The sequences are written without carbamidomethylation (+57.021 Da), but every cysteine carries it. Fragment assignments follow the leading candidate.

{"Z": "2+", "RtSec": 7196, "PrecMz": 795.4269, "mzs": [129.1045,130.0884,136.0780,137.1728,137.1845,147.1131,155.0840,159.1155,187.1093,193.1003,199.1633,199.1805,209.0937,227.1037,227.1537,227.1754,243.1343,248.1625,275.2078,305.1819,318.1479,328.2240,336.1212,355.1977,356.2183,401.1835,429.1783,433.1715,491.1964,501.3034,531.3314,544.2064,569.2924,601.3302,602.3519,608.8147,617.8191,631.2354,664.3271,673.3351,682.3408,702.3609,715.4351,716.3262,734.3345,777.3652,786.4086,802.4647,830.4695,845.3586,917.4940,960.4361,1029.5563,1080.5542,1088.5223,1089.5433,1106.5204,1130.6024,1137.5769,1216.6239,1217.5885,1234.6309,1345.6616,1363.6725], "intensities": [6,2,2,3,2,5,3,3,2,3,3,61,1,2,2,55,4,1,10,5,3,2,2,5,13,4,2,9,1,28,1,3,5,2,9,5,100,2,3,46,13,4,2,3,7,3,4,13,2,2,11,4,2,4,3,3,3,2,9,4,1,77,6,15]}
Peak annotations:
  130.0884 y1-NH3
  136.0780 imm(Y)
  147.1131 y1
  199.1805 a2
  209.0937 internal-EP-H2O
  227.1037 internal-EP
  227.1754 b2
  243.1343 internal-IE
  275.2078 y2
  328.2240 a3
  336.1212 internal-GYD
  355.1977 internal-PEK
  356.2183 b3
  433.1715 internal-PGYD
  501.3034 y4
  569.2924 y10++
  602.3519 y5
  608.8147 y11-H2O++
  617.8191 y11++
  673.3351 y12-H2O++
  682.3408 y12++
  715.4351 y6
  802.4647 y7
  917.4940 y8
  1080.5542 y9
  1089.5433 b10
  1137.5769 y10
  1216.6239 y11-H2O
  1234.6309 y11
  1345.6616 y12-H2O
  1363.6725 y12
Candidate: LIEPGYDSLTPEKK
Probability: 0.99
Modifications: none; Calculated monoisotopic mass: 1588.8348 Da; Intensity explained: 85%; Backbone bonds with an ion: 11 of 13; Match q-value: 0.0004; Order not shown by the fragments: P11-E12

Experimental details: Enzyme: trypsin. Instrument: Q Exactive; fragmentation: HCD.